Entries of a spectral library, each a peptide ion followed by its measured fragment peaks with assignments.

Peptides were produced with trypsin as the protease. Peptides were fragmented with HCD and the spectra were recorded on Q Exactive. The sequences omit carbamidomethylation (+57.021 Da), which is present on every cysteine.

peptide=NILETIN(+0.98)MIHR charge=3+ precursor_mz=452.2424
120.081 ... 37, 129.102 ... 23, 130.065 ... 5, 130.086 ... 11, 136.076 ... 10,
140.071 ... 6, 141.102 ... 24, 142.123 ... 4, 143.118 ... 6, 147.044 ... 9,
147.113 ... 15, 150.007 ... 5, 153.628 ... 6, 155.118 ... 32, 158.092 ... 5 "y1-NH3",
166.061 ... 7, 173.129 ... 8, 175.119 ... 40 "y1", 183.113 ... 20, 183.149 ... 7,
185.164 ... 11, 187.144 ... 29, 192.077 ... 9, 197.129 ... 7, 199.180 ... 14,
200.139 ... 100 "a2", 201.123 ... 7, 209.103 ... 26, 209.164 ... 8, 211.145 ... 22,
212.102 ... 5, 213.086 ... 7, 215.139 ... 34, 226.118 ... 6, 228.134 ... 19 "b2",
231.096 ... 5, 243.134 ... 19, 252.146 ... 7, 259.625 ... 9, 276.156 ... 4,
279.169 ... 5, 280.510 ... 5, 295.151 ... 11 "y2-NH3", 302.132 ... 13, 312.178 ... 29 "y2",
324.229 ... 22, 326.171 ... 9 "int. LET-H2O", 336.167 ... 12 "y5++", 341.638 ... 5, 344.182 ... 17 "int. LET",
360.643 ... 5, 367.712 ... 5, 381.151 ... 11, 389.247 ... 7, 395.700 ... 10,
417.153 ... 11, 425.262 ... 26 "y3", 441.195 ... 5, 443.237 ... 6 "y7++", 454.721 ... 13,
462.213 ... 6, 470.485 ... 6, 536.318 ... 15, 550.296 ... 6, 556.300 ... 35 "y4",
558.276 ... 6, 638.598 ... 5, 671.328 ... 66 "y5", 700.302 ... 5, 784.416 ... 16 "y6",
836.450 ... 7, 868.432 ... 5 "y7-NH3", 885.456 ... 29 "y7", 996.489 ... 6 "y8-H2O", 1015.517 ... 5
Probability correct: 99%

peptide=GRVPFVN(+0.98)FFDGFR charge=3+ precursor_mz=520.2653
120.081 ... 100 "imm. F", 129.102 ... 3, 130.065 ... 2, 130.086 ... 2, 133.061 ... 1,
136.075 ... 3, 147.113 ... 2, 158.092 ... 10 "y1-NH3", 167.056 ... 3, 172.108 ... 2,
173.128 ... 3, 175.119 ... 20 "y1", 177.102 ... 4 "int. GF-CO", 180.429 ... 1, 187.108 ... 2 "int. VN(+0.98)-CO",
189.102 ... 3, 191.631 ... 2, 197.103 ... 13 "b2-NH3", 197.127 ... 2 "int. VP", 199.179 ... 2,
201.124 ... 2, 205.097 ... 3 "int. GF", 209.090 ... 2, 214.129 ... 17 "b2", 215.103 ... 2 "int. VN(+0.98)",
217.097 ... 4, 217.134 ... 10 "int. PF-CO", 218.081 ... 2, 218.655 ... 1, 233.165 ... 2,
235.107 ... 30 "int. N(+0.98)F-CO", 244.164 ... 2, 245.091 ... 1, 245.128 ... 6 "int. PF", 262.155 ... 3,
263.103 ... 8 "int. N(+0.98)F", 265.165 ... 3, 267.150 ... 4, 268.178 ... 2, 274.121 ... 2,
279.164 ... 5 "b5++", 285.203 ... 11 "a3", 296.172 ... 2 "b3-NH3", 299.061 ... 4, 301.059 ... 2,
305.161 ... 5 "y2-NH3", 313.198 ... 28 "b3", 315.200 ... 2, 320.124 ... 4 "int. FDG", 322.188 ... 1 "y2",
344.168 ... 3, 344.978 ... 1, 361.199 ... 2 "y3-H2O", 362.180 ... 4 "y3-NH3", 366.853 ... 1,
367.246 ... 2, 379.209 ... 76 "y3", 410.252 ... 2 "b4", 415.247 ... 3, 421.187 ... 2,
459.221 ... 2 "int. PFVN(+0.98)", 470.483 ... 2, 476.229 ... 2 "y4-H2O", 477.210 ... 4 "y4-NH3", 494.235 ... 29 "y4",
529.325 ... 43 "a5", 557.319 ... 55 "b5", 562.269 ... 2, 624.274 ... 2 "y5-NH3", 628.394 ... 23 "a6",
641.304 ... 48 "y5", 656.387 ... 13 "b6", 659.366 ... 5, 672.345 ... 2, 673.418 ... 2,
699.432 ... 3, 770.440 ... 2, 771.419 ... 16 "b7", 788.372 ... 17 "y6", 819.420 ... 3,
886.378 ... 4 "y7-NH3", 903.397 ... 22 "y7", 918.479 ... 6 "b8", 1002.468 ... 3 "y8"
Probability correct: 99%